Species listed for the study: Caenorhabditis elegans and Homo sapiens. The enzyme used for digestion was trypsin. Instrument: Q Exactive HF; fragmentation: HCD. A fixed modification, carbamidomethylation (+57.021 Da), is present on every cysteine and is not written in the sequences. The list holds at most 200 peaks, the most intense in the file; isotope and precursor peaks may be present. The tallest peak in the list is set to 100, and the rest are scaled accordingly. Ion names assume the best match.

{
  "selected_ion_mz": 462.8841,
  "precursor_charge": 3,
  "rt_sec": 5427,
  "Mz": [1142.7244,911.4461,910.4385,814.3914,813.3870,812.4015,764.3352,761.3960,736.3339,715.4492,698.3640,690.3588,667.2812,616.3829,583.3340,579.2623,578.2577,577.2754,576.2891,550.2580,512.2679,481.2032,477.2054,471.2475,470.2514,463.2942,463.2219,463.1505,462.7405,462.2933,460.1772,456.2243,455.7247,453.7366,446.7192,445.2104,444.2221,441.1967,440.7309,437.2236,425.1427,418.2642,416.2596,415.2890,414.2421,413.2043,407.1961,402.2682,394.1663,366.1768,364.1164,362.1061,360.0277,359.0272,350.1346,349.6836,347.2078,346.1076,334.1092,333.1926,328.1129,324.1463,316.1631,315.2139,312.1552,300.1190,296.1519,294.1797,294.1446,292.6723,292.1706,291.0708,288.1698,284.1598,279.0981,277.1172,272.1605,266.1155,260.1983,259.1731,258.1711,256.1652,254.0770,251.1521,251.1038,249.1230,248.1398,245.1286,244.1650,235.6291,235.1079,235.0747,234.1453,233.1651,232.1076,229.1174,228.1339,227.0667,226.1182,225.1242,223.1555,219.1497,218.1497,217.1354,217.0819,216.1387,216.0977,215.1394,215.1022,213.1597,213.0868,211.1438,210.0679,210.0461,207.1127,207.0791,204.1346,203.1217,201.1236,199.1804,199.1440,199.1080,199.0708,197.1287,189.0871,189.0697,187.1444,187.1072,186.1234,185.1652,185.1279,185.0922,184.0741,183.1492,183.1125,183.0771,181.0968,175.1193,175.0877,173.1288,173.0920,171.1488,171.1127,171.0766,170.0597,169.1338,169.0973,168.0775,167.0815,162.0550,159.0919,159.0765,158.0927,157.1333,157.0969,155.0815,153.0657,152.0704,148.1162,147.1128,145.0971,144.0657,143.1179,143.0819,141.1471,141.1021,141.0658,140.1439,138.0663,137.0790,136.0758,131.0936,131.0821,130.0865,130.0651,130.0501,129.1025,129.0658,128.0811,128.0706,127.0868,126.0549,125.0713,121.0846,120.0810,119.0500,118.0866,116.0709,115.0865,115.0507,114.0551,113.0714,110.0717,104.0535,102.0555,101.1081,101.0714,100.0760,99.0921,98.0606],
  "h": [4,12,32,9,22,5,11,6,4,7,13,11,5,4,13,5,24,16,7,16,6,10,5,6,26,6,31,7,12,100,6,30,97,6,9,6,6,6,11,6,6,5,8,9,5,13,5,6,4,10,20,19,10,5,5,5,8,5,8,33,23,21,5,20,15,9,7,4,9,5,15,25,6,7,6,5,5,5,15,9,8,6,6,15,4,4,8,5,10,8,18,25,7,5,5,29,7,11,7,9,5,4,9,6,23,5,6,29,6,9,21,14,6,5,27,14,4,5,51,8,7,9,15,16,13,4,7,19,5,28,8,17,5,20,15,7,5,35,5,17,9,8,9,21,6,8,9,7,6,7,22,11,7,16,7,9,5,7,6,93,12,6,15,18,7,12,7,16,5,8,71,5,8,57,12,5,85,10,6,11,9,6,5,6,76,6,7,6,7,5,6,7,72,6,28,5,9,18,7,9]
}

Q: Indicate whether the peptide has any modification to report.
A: Yes. To be listed: oxidation on M1.

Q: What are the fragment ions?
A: 147.1128 = y1 +K, 333.1926 = y2 +W, 470.2514 = y3 +H, 235.6291 = y3(2+), 583.3340 = y4 +L, 292.1706 = y4(2+), 698.3640 = y5 +D, 349.6836 = y5(2+), 813.3870 = y6 +D, 407.1961 = y6(2+), 910.4385 = y7 +P, 455.7247 = y7(2+), 512.2679 = y8(2+) +L, 235.0747 = b2 +M[Oxidation]S, 364.1164 = b3 +E, 477.2054 = b4 +L, 129.1025 = y1-H2O, 130.0865 = y1-NH3, 316.1631 = y2-NH3, 446.7192 = y7-H2O(2+), 171.0766 = b2-CH4SO, 300.1190 = b3-CH4SO, 346.1076 = b3-H2O, 413.2043 = b4-CH4SO, 207.0791 = a2, 328.1129 = internal-PDD, 366.1768 = internal-DLH, 441.1967 = internal-LPDD, 481.2032 = internal-DDLH, 578.2577 = internal-PDDLH, 764.3352 = internal-PDDLHW, 101.1081 = immonium K, 102.0555 = immonium E, 104.0535 = immonium M, 110.0717 = immonium H, 159.0919 = immonium W, 148.1162 = y1 iso1, 292.6723 = y4(2+) iso1, 456.2243 = y7(2+) iso1, 579.2623 = internal-PDDLH iso1, 814.3914 = y6 iso1, 911.4461 = y7 iso1

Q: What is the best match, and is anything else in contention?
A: M[Oxidation]SELPDDLHWK
Chance of being right: 0.99

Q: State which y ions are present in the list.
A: y1, y2, y3, y4, y5, y6, y7 and y8.